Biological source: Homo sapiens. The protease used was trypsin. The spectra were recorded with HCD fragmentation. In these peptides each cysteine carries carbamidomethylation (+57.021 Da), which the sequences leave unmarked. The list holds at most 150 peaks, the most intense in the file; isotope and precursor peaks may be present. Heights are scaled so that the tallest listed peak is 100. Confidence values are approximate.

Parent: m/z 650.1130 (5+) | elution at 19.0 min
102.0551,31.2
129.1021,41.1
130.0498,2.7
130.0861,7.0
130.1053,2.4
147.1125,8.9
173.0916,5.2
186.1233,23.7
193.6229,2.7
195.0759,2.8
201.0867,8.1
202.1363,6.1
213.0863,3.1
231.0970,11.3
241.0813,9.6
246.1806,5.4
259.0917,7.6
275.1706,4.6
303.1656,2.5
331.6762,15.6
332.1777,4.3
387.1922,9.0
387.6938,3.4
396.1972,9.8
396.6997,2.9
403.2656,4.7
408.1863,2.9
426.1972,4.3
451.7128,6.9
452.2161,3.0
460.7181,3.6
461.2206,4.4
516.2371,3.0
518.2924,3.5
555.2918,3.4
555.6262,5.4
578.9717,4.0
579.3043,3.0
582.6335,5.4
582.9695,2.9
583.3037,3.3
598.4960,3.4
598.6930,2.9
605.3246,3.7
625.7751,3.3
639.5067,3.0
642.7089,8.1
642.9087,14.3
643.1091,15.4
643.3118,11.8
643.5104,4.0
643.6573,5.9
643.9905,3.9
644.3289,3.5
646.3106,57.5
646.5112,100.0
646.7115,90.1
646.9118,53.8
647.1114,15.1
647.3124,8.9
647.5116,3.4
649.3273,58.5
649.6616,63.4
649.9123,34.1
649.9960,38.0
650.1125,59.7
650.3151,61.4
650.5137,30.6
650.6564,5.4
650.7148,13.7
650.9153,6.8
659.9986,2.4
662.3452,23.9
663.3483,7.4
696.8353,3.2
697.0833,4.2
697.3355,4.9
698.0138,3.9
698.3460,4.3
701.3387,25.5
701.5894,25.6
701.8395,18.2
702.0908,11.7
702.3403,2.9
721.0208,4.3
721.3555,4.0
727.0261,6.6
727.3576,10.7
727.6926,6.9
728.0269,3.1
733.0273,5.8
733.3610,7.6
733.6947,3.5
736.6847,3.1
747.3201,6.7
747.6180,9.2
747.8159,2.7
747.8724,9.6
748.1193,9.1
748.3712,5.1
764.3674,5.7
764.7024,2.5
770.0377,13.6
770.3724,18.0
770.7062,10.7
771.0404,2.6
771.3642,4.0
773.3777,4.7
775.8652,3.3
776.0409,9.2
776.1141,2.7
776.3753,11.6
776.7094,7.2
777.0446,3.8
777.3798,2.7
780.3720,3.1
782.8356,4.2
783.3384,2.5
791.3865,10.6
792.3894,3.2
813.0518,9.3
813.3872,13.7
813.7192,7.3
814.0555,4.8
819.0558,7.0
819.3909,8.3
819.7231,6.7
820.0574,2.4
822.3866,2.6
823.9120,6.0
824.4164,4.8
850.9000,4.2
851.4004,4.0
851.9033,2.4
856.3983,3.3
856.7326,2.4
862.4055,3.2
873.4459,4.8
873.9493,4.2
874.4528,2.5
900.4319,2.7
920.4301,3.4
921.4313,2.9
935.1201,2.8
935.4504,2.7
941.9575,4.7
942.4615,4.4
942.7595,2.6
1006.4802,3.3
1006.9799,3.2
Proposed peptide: EEGKPLQQEKEKEKAGGEGGSEEEGSDKGAK at M+1 (prob. 0.85)
Theoretical neutral mass: 3244.5331 Da; Matched intensity: 57%; Backbone bonds with an ion: 13 of 30; Protein match: Neurofilament medium polypeptide (NEFM, P07197); Measured neutral mass: 3245.529 Da (M+1 peak)
Ions assigned: 102.0551 a1, 129.1021 y1-H2O, 130.0861 y1-NH3, 130.1053 y1-H2O isotope, 147.1125 y1, 186.1233 int GK, 193.6229 y4-NH3^2+, 202.1363 y4^2+, 231.0970 a2, 241.0813 b2-H2O, 259.0917 b2, 275.1706 y3, 303.1656 y6^2+, 331.6762 y7^2+, 332.1777 y7^2+ isotope, 387.1922 y8-H2O^2+, 387.6938 y8-H2O^2+ isotope, 396.1972 y8^2+, 396.6997 y8^2+ isotope, 403.2656 y4, 426.1972 b4-H2O, 451.7128 y9-H2O^2+, 452.2161 y9-H2O^2+ isotope, 460.7181 y9^2+, 461.2206 y9^2+ isotope, 516.2371 y10-H2O^2+, 518.2924 y5, 605.3246 y6, 625.7751 y13^2+, 646.3106 p-H2O^5+, 646.5112 p-NH3^5+, 646.7115 p-NH3^5+ isotope, 646.9118 p-NH3^5+ 2nd isotope, 647.1114 p-NH3^5+ 3rd isotope, 649.9123 p^5+, 650.1125 p^5+ isotope, 650.3151 p^5+ 2nd isotope, 650.5137 p^5+ 3rd isotope, 662.3452 y7, 663.3483 y7 isotope, 733.0273 b21^3+, 733.3610 b21^3+ isotope, 733.6947 b21^3+ 2nd isotope, 747.3201 y16^2+, 747.8159 y16^2+ isotope, 773.3777 y8-H2O, 776.0409 b22^3+, 776.3753 b22^3+ isotope, 776.7094 b22^3+ 2nd isotope, 777.0446 b22^3+ 3rd isotope, 782.8356 y17^2+, 783.3384 y17^2+ isotope, 791.3865 y8, 792.3894 y8 isotope, 819.0558 b23^3+, 819.3909 b23^3+ isotope, 819.7231 b23^3+ 2nd isotope, 820.0574 b23^3+ 3rd isotope, 920.4301 y9, 921.4313 y9 isotope